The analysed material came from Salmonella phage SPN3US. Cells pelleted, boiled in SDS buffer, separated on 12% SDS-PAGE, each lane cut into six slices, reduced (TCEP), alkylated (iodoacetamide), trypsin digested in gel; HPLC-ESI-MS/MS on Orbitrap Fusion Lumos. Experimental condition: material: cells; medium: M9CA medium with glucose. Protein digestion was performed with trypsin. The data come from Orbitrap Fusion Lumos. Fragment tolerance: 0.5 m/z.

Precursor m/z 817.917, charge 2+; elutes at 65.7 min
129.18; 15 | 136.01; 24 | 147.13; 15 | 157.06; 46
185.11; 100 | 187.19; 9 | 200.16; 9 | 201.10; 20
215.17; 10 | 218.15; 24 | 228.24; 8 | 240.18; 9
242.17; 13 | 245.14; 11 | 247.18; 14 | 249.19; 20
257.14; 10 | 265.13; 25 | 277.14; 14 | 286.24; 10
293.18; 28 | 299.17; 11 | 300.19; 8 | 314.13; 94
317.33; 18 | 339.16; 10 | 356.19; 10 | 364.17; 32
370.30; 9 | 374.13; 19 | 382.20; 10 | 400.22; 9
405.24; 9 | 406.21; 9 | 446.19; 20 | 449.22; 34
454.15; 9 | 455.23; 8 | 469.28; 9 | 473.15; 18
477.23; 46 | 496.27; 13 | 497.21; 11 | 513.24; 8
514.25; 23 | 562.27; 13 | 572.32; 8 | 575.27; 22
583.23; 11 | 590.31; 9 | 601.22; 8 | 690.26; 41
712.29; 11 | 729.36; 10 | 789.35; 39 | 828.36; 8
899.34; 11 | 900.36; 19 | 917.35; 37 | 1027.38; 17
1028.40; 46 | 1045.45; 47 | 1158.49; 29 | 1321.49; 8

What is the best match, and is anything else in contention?
LAEYIQQVDEEVAK, secure, 99%

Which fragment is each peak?
136.01 [immonium Y], 147.13 [y1+], 157.06 [a2+], 185.11 [b2+], 200.16 [y2-H2O+], 201.10 [y2-NH3+], 218.15 [y2+], 286.24 [a3+], 299.17 [y3-H2O+], 314.13 [b3+], 446.19 [y4+], 449.22 [a4+], 477.23 [b4+], 562.27 [a5+], 572.32 [b5-H2O+], 575.27 [y5+], 590.31 [b5+], 690.26 [y6+], 789.35 [y7+], 828.36 [b7-H2O+], 900.36 [y8-NH3+], 917.35 [y8+], 1028.40 [y9-NH3+], 1045.45 [y9+], 1158.49 [y10+], 1321.49 [y11+]

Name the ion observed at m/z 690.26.
m/z 690.26 corresponds to y6+, i.e. the last 6 residues (DEEVAK), charge 1+.

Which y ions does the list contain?
y1, y2, y4, y5, y6, y7, y8, y9, y10 and y11.